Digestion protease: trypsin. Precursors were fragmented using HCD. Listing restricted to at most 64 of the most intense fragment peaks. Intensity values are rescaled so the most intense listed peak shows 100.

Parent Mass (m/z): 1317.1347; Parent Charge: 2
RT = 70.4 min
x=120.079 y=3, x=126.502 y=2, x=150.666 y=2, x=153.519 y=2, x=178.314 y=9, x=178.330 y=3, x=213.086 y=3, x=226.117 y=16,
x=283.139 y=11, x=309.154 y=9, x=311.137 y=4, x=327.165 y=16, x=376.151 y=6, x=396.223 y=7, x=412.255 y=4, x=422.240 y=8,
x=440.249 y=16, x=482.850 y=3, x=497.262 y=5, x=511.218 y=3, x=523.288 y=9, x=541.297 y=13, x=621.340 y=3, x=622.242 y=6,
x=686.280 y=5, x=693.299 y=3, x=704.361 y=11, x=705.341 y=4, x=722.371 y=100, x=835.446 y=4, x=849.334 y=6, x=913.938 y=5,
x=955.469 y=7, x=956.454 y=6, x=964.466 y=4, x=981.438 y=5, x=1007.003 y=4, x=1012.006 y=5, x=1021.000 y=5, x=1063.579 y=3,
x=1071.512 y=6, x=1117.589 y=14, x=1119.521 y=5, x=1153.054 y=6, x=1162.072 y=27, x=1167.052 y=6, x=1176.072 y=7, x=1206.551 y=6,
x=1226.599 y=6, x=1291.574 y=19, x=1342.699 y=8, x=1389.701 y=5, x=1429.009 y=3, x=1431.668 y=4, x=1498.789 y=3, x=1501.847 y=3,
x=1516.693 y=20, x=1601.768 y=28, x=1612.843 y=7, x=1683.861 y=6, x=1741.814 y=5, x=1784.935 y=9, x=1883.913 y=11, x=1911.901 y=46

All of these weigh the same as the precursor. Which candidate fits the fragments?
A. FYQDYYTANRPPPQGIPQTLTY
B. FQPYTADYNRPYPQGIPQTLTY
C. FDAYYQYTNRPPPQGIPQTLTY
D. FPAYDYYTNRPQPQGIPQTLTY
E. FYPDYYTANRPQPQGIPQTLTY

Option E. Matched ions (b and y): 13 for A, 11 for B, 11 for C, 15 for D and 21 for E.

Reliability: 99%
Peaks accounted for: 722.371 is y6; 1911.901 is b16; 1162.072 is y20^2+; 1516.693 is b12; 1291.574 is b10; 440.249 is int IPQT; 226.117 is int PQ; 327.165 is int PQT; 1117.589 is y10; 541.297 is int PQTLT; 704.361 is y6-18; 1883.913 is a16; 283.139 is a2; 1784.935 is y16; 309.154 is int PQT-18; 1342.699 is y12; 1176.072 is b20^2+; 396.223 is int PQGI; 1612.843 is y14; 376.151 is int YPD; 1683.861 is y15; 1167.052 is b20-18^2+; 956.454 is b16^2+; 1226.599 is b21^2+; 849.334 is b6; 1153.054 is y20-18^2+; 1741.814 is b14; 1119.521 is b19^2+; 686.280 is b5; 497.262 is y4; 835.446 is y7; 705.341 is y6-17; 311.137 is b2; 213.086 is int PD; 1498.789 is y13; 621.340 is int PQPQGI; 120.079 is Imm-F